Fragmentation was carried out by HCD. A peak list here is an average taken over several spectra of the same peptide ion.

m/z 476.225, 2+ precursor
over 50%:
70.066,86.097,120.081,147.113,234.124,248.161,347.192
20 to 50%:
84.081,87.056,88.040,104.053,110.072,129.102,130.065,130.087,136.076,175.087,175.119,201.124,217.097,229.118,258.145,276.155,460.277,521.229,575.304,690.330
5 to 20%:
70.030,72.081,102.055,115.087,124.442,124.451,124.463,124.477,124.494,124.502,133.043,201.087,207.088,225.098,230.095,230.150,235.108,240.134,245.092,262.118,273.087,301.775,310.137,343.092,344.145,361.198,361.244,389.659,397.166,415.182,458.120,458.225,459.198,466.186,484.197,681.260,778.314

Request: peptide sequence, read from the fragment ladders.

Since the precursor at m/z 476.225 has charge 2+, its neutral mass is 950.435 Da.

Reading the y ions from the C-terminus, with water plus a proton (19.018) as the start:
y1 147.113: +128.095 = K
y2 276.155: +129.042 = E
y3 347.192: +71.037 = A
y4 460.277: +113.085 = L/I
y5 575.304: +115.027 = D
y6 690.330: +115.026 = D
Subtract the last y ion from the whole peptide (MH+): 261.11 = maybe F + N; order not shown

The steps fix <261.11>DDLAEK, where a mass stands for residues that they leave open. I and L are not distinguished.

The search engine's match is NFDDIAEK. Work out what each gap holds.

261.11: NF, 261.111 by calculation
Calculated mass 950.435 Da; observed 950.435 Da.

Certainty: confident
Fragment ions: 147.113 [y1], 276.155 [y2], 347.192 [y3], 460.277 [y4], 575.304 [y5], 690.330 [y6], 262.118 [b2], 129.102 [y1-H2O], 130.087 [y1-NH3], 258.145 [y2-H2O], 245.092 [b2-NH3], 87.056 [a1], 234.124 [a2], 344.145 [internal DDI], 415.182 [internal DDIA], 84.081 [immonium K-NH3], 86.097 [immonium L/I], 88.040 [immonium D], 102.055 [immonium E], 120.081 [immonium F]